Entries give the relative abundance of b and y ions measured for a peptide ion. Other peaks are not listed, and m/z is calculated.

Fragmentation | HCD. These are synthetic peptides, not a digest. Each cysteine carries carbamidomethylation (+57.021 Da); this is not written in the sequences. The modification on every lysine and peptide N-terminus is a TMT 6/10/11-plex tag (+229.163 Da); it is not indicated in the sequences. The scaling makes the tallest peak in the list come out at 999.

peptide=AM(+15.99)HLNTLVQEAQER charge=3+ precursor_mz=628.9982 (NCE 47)
Mz 175.119; rel_int 791; ann y1
Mz 293.154; rel_int 597; ann b3^2
Mz 301.207; rel_int 947; ann b1
Mz 304.162; rel_int 156; ann y2
Mz 349.696; rel_int 143; ann b4^2
Mz 406.718; rel_int 311; ann b5^2
Mz 432.220; rel_int 91; ann y3
Mz 448.243; rel_int 999; ann b2
Mz 457.242; rel_int 26; ann b6^2
Mz 503.257; rel_int 454; ann y4
Mz 585.302; rel_int 726; ann b3
Mz 632.300; rel_int 169; ann y5
Mz 698.386; rel_int 39; ann b4
Mz 760.358; rel_int 221; ann y6
Mz 859.427; rel_int 208; ann y7
Mz 972.511; rel_int 65; ann y8
Mz 1073.559; rel_int 26; ann y9
Mz 1187.601; rel_int 39; ann y10

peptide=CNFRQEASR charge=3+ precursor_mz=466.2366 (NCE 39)
Mz 175.119; rel_int 999; ann y1
Mz 262.151; rel_int 110; ann y2
Mz 333.188; rel_int 390; ann y3
Mz 373.699; rel_int 60; ann y6^2
Mz 390.201; rel_int 240; ann b1
Mz 404.210; rel_int 200; ann b4^2
Mz 447.233; rel_int 130; ann y7^2
Mz 462.231; rel_int 350; ann y4
Mz 468.240; rel_int 70; ann b5^2
Mz 504.244; rel_int 609; ann b2
Mz 532.761; rel_int 480; ann b6^2
Mz 568.279; rel_int 150; ann b7^2
Mz 590.289; rel_int 430; ann y5
Mz 611.795; rel_int 210; ann b8^2
Mz 651.312; rel_int 210; ann b3

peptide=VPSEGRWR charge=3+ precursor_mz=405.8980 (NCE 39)
Mz 175.119; rel_int 260; ann y1
Mz 259.153; rel_int 10; ann y3^2
Mz 287.664; rel_int 759; ann y4^2
Mz 329.239; rel_int 999; ann b1
Mz 352.185; rel_int 30; ann y5^2
Mz 361.198; rel_int 200; ann y2
Mz 395.701; rel_int 40; ann y6^2
Mz 426.291; rel_int 20; ann b2
Mz 428.248; rel_int 110; ann b6^2
Mz 444.228; rel_int 979; ann y7^2
Mz 513.323; rel_int 200; ann b3
Mz 521.288; rel_int 20; ann b7^2
Mz 574.321; rel_int 30; ann y4
Mz 642.366; rel_int 70; ann b4
Mz 699.387; rel_int 20; ann b5
Mz 790.395; rel_int 30; ann y6
Mz 887.448; rel_int 70; ann y7

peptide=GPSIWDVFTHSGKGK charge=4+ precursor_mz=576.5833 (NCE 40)
Mz 287.192; rel_int 90; ann b1
Mz 357.894; rel_int 140; ann y6^3
Mz 376.276; rel_int 50; ann y1
Mz 384.244; rel_int 10; ann b2
Mz 391.577; rel_int 40; ann y7^3
Mz 395.781; rel_int 30; ann y3^2
Mz 424.292; rel_int 300; ann y4^2
Mz 433.297; rel_int 110; ann y2
Mz 440.599; rel_int 20; ann y8^3
Mz 467.808; rel_int 819; ann y5^2
Mz 471.276; rel_int 390; ann b3
Mz 473.622; rel_int 20; ann y9^3
Mz 536.337; rel_int 509; ann y6^2
Mz 584.361; rel_int 689; ann b4
Mz 586.861; rel_int 440; ann y7^2
Mz 660.395; rel_int 290; ann y8^2
Mz 709.930; rel_int 80; ann y9^2
Mz 767.443; rel_int 100; ann y10^2
Mz 770.440; rel_int 80; ann b5
Mz 847.577; rel_int 50; ann y4
Mz 860.483; rel_int 40; ann y11^2
Mz 885.467; rel_int 999; ann b6
Mz 934.609; rel_int 100; ann y5
Mz 984.535; rel_int 170; ann b7
Mz 1071.667; rel_int 20; ann y6
Mz 1131.604; rel_int 50; ann b8
Mz 1232.651; rel_int 30; ann b9

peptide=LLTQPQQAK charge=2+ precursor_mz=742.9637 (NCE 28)
Mz 343.254; rel_int 320; ann b1
Mz 376.276; rel_int 230; ann y1
Mz 447.313; rel_int 150; ann y2
Mz 456.338; rel_int 330; ann b2
Mz 557.386; rel_int 240; ann b3
Mz 575.371; rel_int 70; ann y3
Mz 685.445; rel_int 699; ann b4
Mz 800.483; rel_int 999; ann y5
Mz 910.556; rel_int 80; ann b6
Mz 928.541; rel_int 180; ann y6
Mz 1029.589; rel_int 300; ann y7
Mz 1038.615; rel_int 50; ann b7
Mz 1109.652; rel_int 80; ann b8
Mz 1142.673; rel_int 280; ann y8

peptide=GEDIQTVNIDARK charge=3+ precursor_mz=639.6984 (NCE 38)
Mz 266.692; rel_int 10; ann y2^2
Mz 287.192; rel_int 20; ann b1
Mz 302.211; rel_int 999; ann y3^2
Mz 359.724; rel_int 30; ann y4^2
Mz 376.276; rel_int 140; ann y1
Mz 416.234; rel_int 50; ann b2
Mz 473.288; rel_int 20; ann y6^2
Mz 522.822; rel_int 20; ann y7^2
Mz 531.261; rel_int 380; ann b3
Mz 573.346; rel_int 30; ann y8^2
Mz 603.414; rel_int 90; ann y3
Mz 637.375; rel_int 30; ann y9^2
Mz 644.345; rel_int 140; ann b4
Mz 693.917; rel_int 170; ann y10^2
Mz 718.441; rel_int 30; ann y4
Mz 751.430; rel_int 40; ann y11^2
Mz 771.410; rel_int 30; ann b12^2
Mz 772.404; rel_int 130; ann b5
Mz 815.952; rel_int 10; ann y12^2
Mz 831.525; rel_int 10; ann y5
Mz 873.452; rel_int 100; ann b6
Mz 945.568; rel_int 40; ann y6
Mz 972.520; rel_int 30; ann b7
Mz 1044.636; rel_int 20; ann y7
Mz 1086.563; rel_int 30; ann b8
Mz 1145.684; rel_int 20; ann y8
Mz 1273.743; rel_int 10; ann y9
Mz 1314.674; rel_int 60; ann b10